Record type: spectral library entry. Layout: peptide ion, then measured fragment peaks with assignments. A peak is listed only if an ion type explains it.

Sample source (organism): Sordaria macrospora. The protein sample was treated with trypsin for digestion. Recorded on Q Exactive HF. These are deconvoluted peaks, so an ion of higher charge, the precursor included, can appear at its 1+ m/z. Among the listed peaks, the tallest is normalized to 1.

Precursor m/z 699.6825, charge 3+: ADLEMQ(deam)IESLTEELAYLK
147.113 | 0.30 <y1>,
159.077 | 0.10 <a2>,
173.129 | 0.15 <SL-CO internal>,
187.072 | 0.20 <b2>,
197.128 | 0.14 <LT-H2O internal>,
201.124 | 0.17 <SL internal>,
203.104 | 0.11 <TE-CO internal>,
213.088 | 0.09 <TE-H2O internal>,
215.140 | 0.30 <LT internal>,
225.125 | 0.16 <LE-H2O internal>,
229.118 | 0.10 <DL internal>,
231.098 | 0.21 <TE internal>,
233.095 | 0.13 <EM-CO internal>,
243.134 | 0.50 <LE internal>,
260.197 | 0.34 <y2>,
261.092 | 0.33 <EM internal>,
300.158 | 0.33 <b3>,
358.162 | 0.12 <DLE internal>,
360.142 | 0.11 <TEE internal>,
372.179 | 0.11 <Q(deam)IE internal>,
374.176 | 0.18 <LEM internal>,
390.134 | 0.11 <EMQ(deam) internal>,
401.202 | 0.09 <a4>,
423.261 | 0.47 <y3>,
429.198 | 0.25 <b4>,
494.298 | 0.48 <y4>,
503.217 | 0.16 <LEMQ(deam) internal>,
560.238 | 0.16 <b5>,
607.383 | 0.40 <y5>,
689.282 | 0.41 <b6>,
736.427 | 0.50 <y6>,
802.373 | 0.22 <b7>,
847.451 | 0.11 <y7-H2O>,
865.469 | 0.58 <y7>,
966.516 | 1.00 <y8>,
1148.614 | 0.13 <y10-H2O>,
1166.634 | 0.15 <y10>,
1295.675 | 0.12 <y11>
How sure: 99%

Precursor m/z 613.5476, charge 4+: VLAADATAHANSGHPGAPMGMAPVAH
185.165 | 1.00 <a2>,
209.105 | 0.10 <y2-H2O>,
213.160 | 0.51 <b2>,
226.119 | 0.22 <PGA internal>,
227.114 | 0.35 <y2>,
258.109 | 0.14 <AAD internal>,
268.165 | 0.09 <APV internal>,
284.197 | 0.08 <b3>,
423.236 | 0.46 <y4>,
488.197 | 0.08 <PMGMA internal>,
494.275 | 0.14 <y5>,
682.333 | 0.17 <y7>,
709.329 | 0.11 <b23³⁺>,
813.374 | 0.09 <y8>,
910.427 | 0.89 <y9>,
1038.484 | 0.09 <y11>,
1135.541 | 0.69 <y12>,
1601.738 | 0.12 <y17>,
2239.023 | 0.29 <y24>
How sure: 99%

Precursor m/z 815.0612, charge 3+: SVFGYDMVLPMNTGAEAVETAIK
187.108 | 0.26 <b2>,
260.197 | 0.15 <y2>,
331.234 | 0.13 <y3>,
336.120 | 0.11 <GYD internal>,
343.145 | 0.41 <PMN internal>,
346.143 | 0.18 <DMV internal>,
432.282 | 0.24 <y4>,
444.191 | 0.16 <PMNT internal>,
483.189 | 0.42 <FGYD internal>,
561.331 | 0.26 <y5>,
651.277 | 0.37 <b6-H2O>,
660.397 | 0.24 <y6>,
707.358 | 0.15 <y14-H2O²⁺>,
707.852 | 0.33 <y14-NH3²⁺>,
731.435 | 0.41 <y7>,
782.322 | 0.11 <b7-H2O>,
860.472 | 0.34 <y8>,
881.388 | 0.11 <b8-H2O>,
899.398 | 0.11 <b8>,
931.503 | 0.24 <y9>,
988.529 | 0.86 <y10>,
1089.578 | 0.22 <y11>,
1203.625 | 0.23 <y12>,
1334.659 | 0.14 <y13>,
1414.703 | 0.15 <y14-NH3>,
1431.719 | 1.00 <y14>
How sure: 90%

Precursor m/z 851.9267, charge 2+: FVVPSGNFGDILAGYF
120.081 | 0.22 <imm F>,
136.076 | 1.00 <imm Y>,
166.087 | 0.15 <y1>,
185.129 | 0.06 <LA internal>,
193.098 | 0.30 <GY-CO internal>,
219.150 | 0.25 <a2>,
221.093 | 0.11 <GY internal>,
242.150 | 0.05 <LAG internal>,
247.145 | 0.41 <b2>,
286.141 | 0.02 <GDI internal>,
292.129 | 0.07 <AGY internal>,
329.149 | 0.20 <y2>,
346.213 | 0.12 <b3>,
356.158 | 0.07 <PSGN internal>,
386.170 | 0.02 <y3>,
405.215 | 0.03 <LAGY internal>,
457.208 | 0.02 <y4>,
503.227 | 0.07 <PSGNF internal>,
1020.481 | 0.17 <b10>,
1115.550 | 0.03 <b11-H2O>,
1133.564 | 0.19 <b11>,
1357.673 | 0.02 <b14-NH3>
How sure: 99%

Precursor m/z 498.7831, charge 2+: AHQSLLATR
86.097 | 0.16 <imm L/I>,
101.072 | 0.03 <imm Q>,
110.072 | 0.20 <imm H>,
112.088 | 0.02 <imm R-NH3>,
158.093 | 0.03 <y1-NH3>,
175.119 | 0.14 <y1>,
181.109 | 0.25 <a2>,
191.093 | 0.03 <b2-H2O>,
209.104 | 1.00 <b2>,
259.139 | 0.04 <y2-NH3>,
266.125 | 0.06 <HQ internal>,
276.167 | 0.02 <y2>,
319.151 | 0.03 <b3-H2O>,
320.136 | 0.01 <b3-NH3>,
329.184 | 0.02 <QSL internal>,
330.178 | 0.03 <y3-NH3>,
337.162 | 0.15 <b3>,
347.204 | 0.05 <y3>,
424.194 | 0.02 <b4>,
454.263 | 0.02 <y8-H2O²⁺>,
460.289 | 0.07 <y4>,
489.776 | 0.03 <parent-H2O²⁺>,
573.375 | 0.08 <y5>,
660.405 | 0.44 <y6>,
770.451 | 0.09 <y7-H2O>,
771.440 | 0.15 <y7-NH3>,
788.464 | 0.77 <y7>,
925.524 | 0.32 <y8>
How sure: 99%